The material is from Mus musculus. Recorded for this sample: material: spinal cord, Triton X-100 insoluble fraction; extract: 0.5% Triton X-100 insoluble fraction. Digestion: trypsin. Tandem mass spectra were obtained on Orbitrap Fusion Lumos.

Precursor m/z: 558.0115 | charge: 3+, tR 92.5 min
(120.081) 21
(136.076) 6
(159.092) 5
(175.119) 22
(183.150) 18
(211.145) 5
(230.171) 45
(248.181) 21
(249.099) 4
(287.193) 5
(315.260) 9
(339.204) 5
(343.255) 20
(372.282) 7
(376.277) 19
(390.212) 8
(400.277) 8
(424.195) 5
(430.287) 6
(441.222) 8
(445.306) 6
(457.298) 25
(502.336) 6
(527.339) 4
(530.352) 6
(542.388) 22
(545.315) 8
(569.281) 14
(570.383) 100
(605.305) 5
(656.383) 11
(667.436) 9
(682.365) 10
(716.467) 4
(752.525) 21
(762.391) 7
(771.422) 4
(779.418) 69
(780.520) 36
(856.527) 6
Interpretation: (+229.16)-IGGLPLIPIQHER
Probability correct: 99%
Mods: a TMT 6/10/11-plex tag on the N-terminus | Elemental formula: C74[13C]4H131N20[15N]O19 | Theoretical neutral mass: 1671.0035 Da | Precursor error: +5.5 ppm | Bonds covered: 11 of 12 | Protein match: Arf-GAP with Rho-GAP domain, ANK repeat and PH domain-containing protein 2 (Arap2, Q8BZ05) | Residues: 1553-1565 | Organism: Mus musculus | Neutral mass: 1671.013 Da | Residues whose order the peaks leave open: H11-E12
Peak labels:
175.119,y1
441.222,y3
569.281,y4
682.365,y5
779.418,y6
390.212,y6^2+
343.255,b1
400.277,b2
457.298,b3
570.383,b4
667.436,b5
780.520,b6
424.195,y3-NH3
762.391,y6-NH3
656.383,y12-H2O^2+
315.260,a1
372.282,a2
542.388,a4
752.525,a6
183.150,int(LP-CO)
211.145,int(LP)
339.204,int(PIQ)
605.305,int(PIQHE)
230.171,whole tag